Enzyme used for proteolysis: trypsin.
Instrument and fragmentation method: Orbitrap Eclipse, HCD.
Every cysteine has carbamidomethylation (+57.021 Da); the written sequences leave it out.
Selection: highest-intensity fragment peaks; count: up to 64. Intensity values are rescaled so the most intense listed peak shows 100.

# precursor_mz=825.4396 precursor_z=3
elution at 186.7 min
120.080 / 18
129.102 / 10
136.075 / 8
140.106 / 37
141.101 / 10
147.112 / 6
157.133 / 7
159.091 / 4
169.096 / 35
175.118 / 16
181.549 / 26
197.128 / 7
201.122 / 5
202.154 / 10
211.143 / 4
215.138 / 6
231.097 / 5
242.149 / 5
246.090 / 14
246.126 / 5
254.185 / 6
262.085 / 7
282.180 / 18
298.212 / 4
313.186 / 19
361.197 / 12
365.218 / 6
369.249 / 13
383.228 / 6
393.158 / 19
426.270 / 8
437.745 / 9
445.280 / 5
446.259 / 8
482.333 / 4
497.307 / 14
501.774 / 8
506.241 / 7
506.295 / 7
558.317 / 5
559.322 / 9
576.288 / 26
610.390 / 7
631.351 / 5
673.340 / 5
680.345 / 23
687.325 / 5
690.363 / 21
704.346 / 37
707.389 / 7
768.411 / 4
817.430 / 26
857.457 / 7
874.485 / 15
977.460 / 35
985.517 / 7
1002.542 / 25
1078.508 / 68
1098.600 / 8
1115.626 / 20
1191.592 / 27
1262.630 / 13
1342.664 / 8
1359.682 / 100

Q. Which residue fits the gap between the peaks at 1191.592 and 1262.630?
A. That is a gap of 71.038, so it matches alanine (A) (residue mass 71.037).

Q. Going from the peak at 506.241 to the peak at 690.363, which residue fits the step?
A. Here the gap is 184.122, a match for lysine (K) with propionylation with its residue mass of 184.121.

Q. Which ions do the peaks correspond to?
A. {"Imm-F": 120.080, "PA-CO internal": 141.101, "Imm-W": 159.091, "PA internal": 169.096, "y1": 175.118, "IT-H2O internal": 197.128, "IP internal": 211.143, "IT internal": 215.138, "QI internal": 242.149, "b2": 246.090, "TC internal": 262.085, "IPA internal": 282.180, "LK(+56.03) internal": 298.212, "K(+56.03)Q internal": 313.186, "y2": 361.197, "K(+56.03)K(+56.03) internal": 369.249, "PAIT internal": 383.228, "b3": 393.158, "K(+56.03)QI internal": 426.270, "b6 2+": 437.745, "FLK(+56.03) internal": 445.280, "LK(+56.03)K(+56.03) internal": 482.333, "K(+56.03)K(+56.03)Q internal": 497.307, "b7 2+": 501.774, "b4": 506.241, "b8 2+": 558.317, "NFLK(+56.03) internal": 559.322, "y4": 576.288, "LK(+56.03)K(+56.03)Q internal": 610.390, "b5-NH3": 673.340, "y11 2+": 680.345, "y5-NH3": 687.325, "b5": 690.363, "y5": 704.346, "y6": 817.430, "b6-NH3": 857.457, "b6": 874.485, "y7": 977.460, "b7-NH3": 985.517, "b7": 1002.542, "y8": 1078.508, "b8-NH3": 1098.600, "b8": 1115.626, "y9": 1191.592, "y10": 1262.630, "y11-NH3": 1342.664, "y11": 1359.682}

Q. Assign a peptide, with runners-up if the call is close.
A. MNFLK(+56.03)K(+56.03)QIPAITCIQSQWR
Conf.: 90%

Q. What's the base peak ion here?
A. The annotation at m/z 1359.682 is y11, which stands for the last 11 residues (PAITCIQSQWR), charge 1+.

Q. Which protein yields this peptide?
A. Ras GTPase-activating-like protein IQGAP1 (IQGAP1, P46940, Homo sapiens), residues 769 to 787.

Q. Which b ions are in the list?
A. b2, b3, b4, b5, b6, b7 and b8.

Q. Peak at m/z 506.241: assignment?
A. m/z 506.241 is due to b4, that is, the first 4 residues (MNFL), charge 1+.